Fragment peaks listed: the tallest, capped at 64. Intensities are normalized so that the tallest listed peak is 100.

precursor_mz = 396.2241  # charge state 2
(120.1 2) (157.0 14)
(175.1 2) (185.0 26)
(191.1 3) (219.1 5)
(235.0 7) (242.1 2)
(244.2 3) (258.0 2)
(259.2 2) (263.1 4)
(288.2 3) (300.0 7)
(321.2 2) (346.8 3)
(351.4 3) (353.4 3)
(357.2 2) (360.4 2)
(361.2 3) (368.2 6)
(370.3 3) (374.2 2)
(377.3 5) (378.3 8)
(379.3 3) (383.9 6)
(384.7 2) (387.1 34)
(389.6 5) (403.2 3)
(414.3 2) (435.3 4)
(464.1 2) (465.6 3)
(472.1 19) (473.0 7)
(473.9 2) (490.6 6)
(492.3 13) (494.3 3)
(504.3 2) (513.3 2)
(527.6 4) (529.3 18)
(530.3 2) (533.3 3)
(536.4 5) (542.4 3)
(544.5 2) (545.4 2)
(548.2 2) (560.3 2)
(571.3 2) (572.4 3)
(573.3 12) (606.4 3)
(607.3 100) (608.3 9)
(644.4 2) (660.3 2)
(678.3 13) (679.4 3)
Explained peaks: 175.1 = y1 +R, 288.2 = y2 +I, 435.3 = y3 +F, 492.3 = y4 +G, 607.3 = y5 +D, 678.3 = y6 +A, 185.0 = b2 +LA, 357.2 = b4 +DG, 504.3 = b5 +F, 660.3 = y6-H2O, 157.0 = a2 or y1-H2O, 387.1 = parent-H2O++, 120.1 = F immonium, 608.3 = y5 iso1, 679.4 = y6 iso1
Candidate peptides:
* LADGFIR [99%]
Modified residues: none
Elemental formula: C36H58N10O10
Monoisotopic mass: 790.4337 Da
Residues the ladder does not order: none

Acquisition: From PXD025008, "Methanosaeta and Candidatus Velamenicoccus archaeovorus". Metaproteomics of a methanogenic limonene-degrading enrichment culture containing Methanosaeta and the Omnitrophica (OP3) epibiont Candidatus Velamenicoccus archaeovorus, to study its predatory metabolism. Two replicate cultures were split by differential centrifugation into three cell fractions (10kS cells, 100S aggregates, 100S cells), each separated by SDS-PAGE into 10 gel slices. Recorded for this sample: run type: fraction series; organism: Methanosaeta and Candidatus Velamenicoccus archaeovorus (enrichment culture); material: cells; medium: methanogenic medium with limonene as carbon source; fraction: gel slice 10. Proteolysis: trypsin. Instrument = LTQ Orbitrap Velos; fragmentation = CID. The fragment scans are low resolution (about ±0.5 m/z).